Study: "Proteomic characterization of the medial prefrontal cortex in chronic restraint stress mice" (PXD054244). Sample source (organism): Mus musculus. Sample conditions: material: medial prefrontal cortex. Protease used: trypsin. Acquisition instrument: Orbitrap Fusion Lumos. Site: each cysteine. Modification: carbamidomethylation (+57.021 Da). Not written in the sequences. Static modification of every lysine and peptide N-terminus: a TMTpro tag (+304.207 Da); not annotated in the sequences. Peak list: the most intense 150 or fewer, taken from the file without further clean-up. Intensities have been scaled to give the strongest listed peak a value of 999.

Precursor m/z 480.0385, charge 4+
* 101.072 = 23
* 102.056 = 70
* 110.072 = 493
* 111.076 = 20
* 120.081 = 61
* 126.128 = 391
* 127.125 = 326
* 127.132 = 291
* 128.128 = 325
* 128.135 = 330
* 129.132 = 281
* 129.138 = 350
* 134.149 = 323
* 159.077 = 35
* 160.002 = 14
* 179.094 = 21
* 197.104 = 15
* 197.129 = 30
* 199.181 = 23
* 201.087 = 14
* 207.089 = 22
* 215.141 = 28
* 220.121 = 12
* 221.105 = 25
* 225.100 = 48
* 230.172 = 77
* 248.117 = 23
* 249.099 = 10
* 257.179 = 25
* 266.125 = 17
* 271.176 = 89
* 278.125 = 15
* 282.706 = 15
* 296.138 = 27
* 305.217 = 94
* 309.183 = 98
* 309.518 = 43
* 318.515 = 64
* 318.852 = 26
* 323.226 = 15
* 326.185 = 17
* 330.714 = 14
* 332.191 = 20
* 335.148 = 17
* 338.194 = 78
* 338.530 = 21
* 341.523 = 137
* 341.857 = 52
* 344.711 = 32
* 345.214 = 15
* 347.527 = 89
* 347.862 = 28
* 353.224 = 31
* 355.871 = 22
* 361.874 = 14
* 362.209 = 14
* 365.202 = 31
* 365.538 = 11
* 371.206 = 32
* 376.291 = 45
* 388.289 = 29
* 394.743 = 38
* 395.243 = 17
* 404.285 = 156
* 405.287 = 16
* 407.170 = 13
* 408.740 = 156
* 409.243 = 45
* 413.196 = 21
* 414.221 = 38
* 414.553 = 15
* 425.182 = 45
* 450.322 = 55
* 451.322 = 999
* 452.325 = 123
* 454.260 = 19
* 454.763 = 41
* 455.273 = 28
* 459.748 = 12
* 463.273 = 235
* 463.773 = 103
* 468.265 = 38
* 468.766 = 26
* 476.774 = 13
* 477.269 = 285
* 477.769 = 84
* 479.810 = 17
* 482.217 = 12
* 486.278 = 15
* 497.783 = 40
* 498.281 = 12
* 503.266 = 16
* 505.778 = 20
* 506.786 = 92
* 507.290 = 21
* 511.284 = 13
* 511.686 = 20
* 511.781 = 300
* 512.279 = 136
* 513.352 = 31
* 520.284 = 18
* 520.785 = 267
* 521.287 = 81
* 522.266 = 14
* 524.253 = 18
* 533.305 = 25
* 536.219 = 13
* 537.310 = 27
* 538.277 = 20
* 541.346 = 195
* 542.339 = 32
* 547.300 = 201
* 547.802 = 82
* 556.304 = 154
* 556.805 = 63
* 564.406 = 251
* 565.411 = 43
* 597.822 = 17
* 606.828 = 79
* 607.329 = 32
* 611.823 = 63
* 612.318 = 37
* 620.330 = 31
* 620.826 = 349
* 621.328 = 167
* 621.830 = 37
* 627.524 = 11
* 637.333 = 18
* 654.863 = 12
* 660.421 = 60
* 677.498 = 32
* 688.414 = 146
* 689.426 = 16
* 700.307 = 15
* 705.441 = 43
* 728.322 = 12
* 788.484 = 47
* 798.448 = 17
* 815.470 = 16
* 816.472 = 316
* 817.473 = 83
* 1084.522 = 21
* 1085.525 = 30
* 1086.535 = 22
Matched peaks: 101.072 immonium Q; 102.056 immonium E; 110.072 immonium H; 111.076 immonium H+i; 120.081 immonium F; 126.128 reporter; 127.125 reporter; 127.132 reporter; 128.128 reporter; 128.135 reporter; 129.132 reporter; 129.138 reporter; 134.149 reporter; 159.077 internal-SA; 197.104 internal-HS-CO; 201.087 internal-AE; 207.089 internal-HS-H2O; 225.100 internal-HS; 266.125 internal-QH; 271.176 b2(2+); 278.125 internal-HSA-H2O; 282.706 y2(2+); 296.138 internal-HSA; 305.217 whole tag; 318.515 b5(3+); 318.852 b5(3+)+i; 344.711 b3(2+); 345.214 b3(2+)+i; 347.527 b6(3+); 347.862 b6(3+)+i; 371.206 b7(3+); 376.291 a1; 404.285 b1; 405.287 b1+i; 408.740 b4(2+); 409.243 b4(2+)+i; 413.196 internal-HFQ; 414.221 b8(3+); 414.553 b8(3+)+i; 425.182 internal-HSAE; 451.322 y1; 452.325 y1+i; 468.265 b5-H2O(2+); 468.766 b5-H2O(2+)+i; 477.269 b5(2+); 477.769 b5(2+)+i; 511.781 b6-H2O(2+); 512.279 b6-H2O(2+)+i; 513.352 a2; 520.785 b6(2+); 521.287 b6(2+)+i; 541.346 b2; 547.300 b7-H2O(2+); 547.802 b7-H2O(2+)+i; 556.304 b7(2+); 556.805 b7(2+)+i; 564.406 y2; 565.411 y2+i; 611.823 b8-H2O(2+); 620.826 b8(2+); 621.328 b8(2+)+i; 621.830 b8(2+)+2i; 660.421 a3; 677.498 y3; 688.414 b3; 816.472 b4; 817.473 b4+i
Ranking:
  VHFQHSAELIK (99%)
Precursor mass error: +6.2 ppm
Matched intensity: 79%
Backbone bonds with an ion: 10 of 10
From protein: Inactive dipeptidyl peptidase 10 (Dpp10, Q6NXK7)
Protein positions: 731-741
Neutral mass: 1916.125 Da
Order not shown by the fragments: none